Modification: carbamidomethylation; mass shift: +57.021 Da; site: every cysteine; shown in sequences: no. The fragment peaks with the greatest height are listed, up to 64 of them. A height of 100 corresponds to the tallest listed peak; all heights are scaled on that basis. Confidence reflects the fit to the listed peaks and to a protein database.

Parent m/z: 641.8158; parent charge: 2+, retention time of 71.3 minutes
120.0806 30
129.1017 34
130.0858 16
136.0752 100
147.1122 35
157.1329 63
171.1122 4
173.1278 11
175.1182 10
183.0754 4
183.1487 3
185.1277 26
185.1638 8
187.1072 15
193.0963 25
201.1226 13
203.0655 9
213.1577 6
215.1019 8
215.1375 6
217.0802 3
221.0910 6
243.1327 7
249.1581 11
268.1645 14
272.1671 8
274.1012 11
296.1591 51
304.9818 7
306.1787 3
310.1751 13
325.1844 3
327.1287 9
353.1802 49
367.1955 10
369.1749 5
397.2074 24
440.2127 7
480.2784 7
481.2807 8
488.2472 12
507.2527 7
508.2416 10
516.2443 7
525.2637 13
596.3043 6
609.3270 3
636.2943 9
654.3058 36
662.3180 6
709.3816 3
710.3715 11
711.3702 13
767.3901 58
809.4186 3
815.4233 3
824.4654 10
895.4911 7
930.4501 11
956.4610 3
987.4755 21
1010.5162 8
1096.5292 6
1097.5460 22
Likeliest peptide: (-17.03)-QALGYLEQSYK
How sure: confident
Explained intensity: 68%
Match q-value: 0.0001
Protein: Nuclear pore complex protein Nup93 (Nup93, Q8BJ71)
Species: Mus musculus
Neutral mass: 1281.617 Da
Fragment matches: y1 (147.1122), y2 (310.1751), y3 (397.2074), y4 (525.2637), y5 (654.3058), y6 (767.3901), y7 (930.4501), y8 (987.4755), b2 (183.0754), b3 (296.1591), b4 (353.1802), b5 (516.2443), y1-H2O (129.1017), y1-NH3 (130.0858), y4-H2O (507.2527), y4-NH3 (508.2416), y5-H2O (636.2943), a3 (268.1645), a4 (325.1844), a5 (488.2472), int. AL-CO (157.1329), int. LG (171.1122), int. AL (185.1277), int. GY-CO (193.0963), int. LE-CO (215.1375), int. GY (221.0910), int. LE (243.1327), immonium Y (136.0752)

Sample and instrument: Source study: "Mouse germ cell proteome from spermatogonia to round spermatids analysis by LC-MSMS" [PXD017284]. Organism of origin: Mus musculus. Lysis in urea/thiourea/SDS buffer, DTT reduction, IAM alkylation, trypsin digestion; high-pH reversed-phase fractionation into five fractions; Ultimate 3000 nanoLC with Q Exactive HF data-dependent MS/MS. Sample conditions: material: male germ cells; fraction: fraction 2. Enzyme: trypsin. Fragmentation was carried out by HCD, with Q Exactive HF as the instrument.